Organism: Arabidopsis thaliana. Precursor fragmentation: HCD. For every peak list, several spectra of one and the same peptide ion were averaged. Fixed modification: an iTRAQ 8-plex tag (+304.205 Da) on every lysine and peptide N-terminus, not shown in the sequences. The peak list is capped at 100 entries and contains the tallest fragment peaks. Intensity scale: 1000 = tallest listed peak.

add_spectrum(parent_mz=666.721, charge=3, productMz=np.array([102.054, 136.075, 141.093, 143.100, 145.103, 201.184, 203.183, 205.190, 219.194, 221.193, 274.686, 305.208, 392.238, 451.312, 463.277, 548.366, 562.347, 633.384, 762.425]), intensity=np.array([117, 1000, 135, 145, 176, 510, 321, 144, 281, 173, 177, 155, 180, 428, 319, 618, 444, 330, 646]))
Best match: SAVAEYLNQGLPK - 99%
Modified residues: only the fixed ones
Chemical formula: C76[13C]14H148N22[15N]2O26
Calculated mass: 1997.1407 Da
Intensity explained: 70%
From protein: Cystine lyase CORI3 (CORI3, Q9SUR6)
Residues whose order the peaks leave open: Y6-L11
What each peak is:
102.054 → E immonium
136.075 → Y immonium
274.686 → y2^2
305.208 → cleaved tag
392.238 → b1
451.312 → y1
463.277 → b2
548.366 → y2
562.347 → b3
633.384 → b4
762.425 → b5